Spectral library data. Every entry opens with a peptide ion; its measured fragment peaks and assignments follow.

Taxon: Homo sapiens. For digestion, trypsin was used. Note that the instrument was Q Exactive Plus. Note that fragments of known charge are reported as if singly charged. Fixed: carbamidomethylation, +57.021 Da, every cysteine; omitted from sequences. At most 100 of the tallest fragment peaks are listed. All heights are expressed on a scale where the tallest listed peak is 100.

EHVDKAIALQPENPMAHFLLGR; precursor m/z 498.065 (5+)
101.071 8 imm Q
102.055 6 a1
104.053 10 imm M
110.071 7 imm H
120.081 17 imm F
129.066 3
129.102 34
153.102 3
157.133 6 AI-CO internal
159.092 8
175.119 13 y1
185.128 5 AI internal
197.128 3
199.108 9 PE-CO internal
200.139 9 KA internal
201.105 3 PM-CO internal
204.134 2
218.140 4
227.102 11 PE internal
229.101 3 PM internal
232.140 5 y2
249.098 4 b2-H2O
249.123 4
267.108 7 b2
277.118 7
303.149 2
322.187 32
336.689 5
340.172 2
341.141 8
345.224 5 y3
345.696 3
347.207 3
366.177 3 b3
380.676 2
383.216 4
397.211 2 b7^2+
406.162 5
407.239 5 y7^2+
409.728 3
435.271 48
435.719 2
458.308 7 y4
461.909 5
476.251 4
480.271 5 b9-H2O^2+
488.783 3
532.286 7
535.787 3
539.298 3
550.298 28
568.206 2
583.790 3
587.281 3
605.290 13
605.377 12 y5
662.331 2 b6-H2O
663.329 6
673.348 2
673.840 3
674.332 3
681.336 7
718.376 4
727.350 3
742.434 25 y6
760.344 6
777.366 4
778.355 17
791.366 2
793.404 3
813.468 13 y7
814.457 4
815.384 5
836.463 9 a8
840.417 4
846.443 7 b8-H2O
858.433 9
862.323 2
864.453 21 b8
891.429 3
931.541 4
937.482 2
944.511 10 y8
949.552 14
975.483 2
977.530 4
977.544 23 b9
992.514 5
1019.485 3
1041.565 100 y9
1061.456 14
1088.578 23 b10-NH3
1105.600 28 b10
1121.551 12
1138.581 10 y10-NH3
1155.607 40 y10
1295.611 13
1364.681 6 y12-NH3
1381.702 32 y12
1627.944 5
Estimated confidence: 99%

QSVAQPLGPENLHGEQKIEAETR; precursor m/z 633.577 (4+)
100.331 1
101.071 4 a1
116.071 2
129.102 9
136.075 2
143.081 3
147.112 2
158.797 5
159.113 2
161.092 10
171.076 2
173.127 1
175.119 4 y1
183.149 12 PL-CO internal
188.102 1 a2
189.086 7
200.102 4 AQ internal
211.144 1 PL internal
216.097 4 b2
229.101 2
268.165 4 PLG internal
276.167 5 y2
280.129 2
297.156 8 b3-H2O
298.139 6 b3-NH3
306.159 1
315.165 2 b3
322.186 4
327.234 1
341.181 2
369.176 7 b4-NH3
386.203 5 b4
409.898 3
476.246 2 y4
490.269 3
496.250 12 b5-H2O
514.259 4 b5
535.359 1
576.775 4
580.794 1 y10^2+
592.828 2
593.807 4
604.295 2
605.289 3 y5
617.311 1
620.980 2
663.345 1
686.375 2
689.869 2
707.377 1 b7-NH3
711.079 2
711.340 1
715.316 5
718.377 1 y6
725.882 2
734.902 5
735.287 1
782.890 2
840.903 1
875.934 9 y15^2+
889.455 1
898.443 2 b17-H2O^2+
925.459 1
945.404 5
950.414 1
976.459 6
1009.521 9 y18^2+
1248.590 7
1297.641 4 y11
1448.769 8
1524.784 3 y13
1621.816 12
1708.860 32
1750.860 10 y15
1807.886 91 y16
1920.958 10 y17
1963.785 1
2001.000 4 y18-NH3
2018.028 100 y18
2129.067 19 y19-NH3
2513.271 37
Estimated confidence: 99%

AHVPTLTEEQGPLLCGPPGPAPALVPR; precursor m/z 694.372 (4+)
101.071 2 imm Q
102.055 10 imm E
107.104 2
120.081 13
127.087 15
139.826 2
147.112 2
153.686 2
158.813 3
158.826 3
159.095 2
169.097 5 PA internal
175.090 13
175.119 2 y1
183.150 3
187.144 2
203.084 2
209.103 14 b2
216.220 4
252.134 3 GPP internal
256.135 3
272.172 14 y2
273.473 2
308.171 15 b3
309.155 4 GPPG internal
327.410 2
371.238 4 y3
409.910 6
428.195 2 LCGP internal
464.524 4
484.325 12 y4
489.752 3 b9^2+
535.383 3
546.300 6
555.359 5 y5
559.253 2
582.267 2
582.783 4
619.357 10 b6
632.202 2
635.238 2
635.328 2
652.413 100 y6
678.354 2 b13-H2O^2+
696.021 3
701.380 2 y14^2+
702.388 6 b7-H2O
720.400 4 b7
751.823 2
763.346 19
791.355 4
806.950 4
820.498 21 y8
849.432 19 b8
876.911 6
878.938 2
974.569 31 y10
978.492 5 b9
1071.631 70 y11
1106.541 3 b10
1129.646 3
1163.557 3 b11
1373.689 6 b13
1389.694 13
1811.914 3
1881.850 40
2428.622 3
Estimated confidence: 99%